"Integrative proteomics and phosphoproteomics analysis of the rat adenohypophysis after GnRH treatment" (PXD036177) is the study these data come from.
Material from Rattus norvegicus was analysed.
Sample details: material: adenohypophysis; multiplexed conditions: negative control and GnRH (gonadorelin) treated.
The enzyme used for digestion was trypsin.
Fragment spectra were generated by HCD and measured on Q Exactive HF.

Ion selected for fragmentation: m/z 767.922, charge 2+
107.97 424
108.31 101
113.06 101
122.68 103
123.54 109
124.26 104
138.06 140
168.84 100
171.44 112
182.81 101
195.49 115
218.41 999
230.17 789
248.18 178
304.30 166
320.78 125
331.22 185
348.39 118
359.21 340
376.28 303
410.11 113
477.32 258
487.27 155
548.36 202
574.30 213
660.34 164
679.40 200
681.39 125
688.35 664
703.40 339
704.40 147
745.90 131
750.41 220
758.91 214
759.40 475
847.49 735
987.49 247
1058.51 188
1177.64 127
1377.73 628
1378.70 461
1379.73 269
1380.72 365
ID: [TMT6plex]-EQSNPAMATK[TMT6plex]
Certainty: 99%
Calculated monoisotopic mass: 1533.8227 Da
Intensity explained: 43%
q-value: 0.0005
Taxon: Rattus norvegicus
Annotated peaks:
107.97 424 ?
108.31 101 ?
113.06 101 ?
122.68 103 ?
123.54 109 ?
124.26 104 ?
138.06 140 ?
168.84 100 ?
171.44 112 ?
182.81 101 ?
195.49 115 ?
218.41 999 ?
230.17 789 tag ion
248.18 178 ?
304.30 166 ?
320.78 125 ?
331.22 185 a1
348.39 118 ?
359.21 340 b1
376.28 303 y1
410.11 113 ?
477.32 258 y2
487.27 155 b2
548.36 202 y3
574.30 213 b3
660.34 164 ?
679.40 200 y4
681.39 125 ?
688.35 664 b4
703.40 339 ?
704.40 147 ?
745.90 131 ?
750.41 220 ?
758.91 214 parent-18^2+
759.40 475 parent-17^2+
847.49 735 y6
987.49 247 ?
1058.51 188 b8
1177.64 127 ?
1377.73 628 ?
1378.70 461 ?
1379.73 269 ?
1380.72 365 ?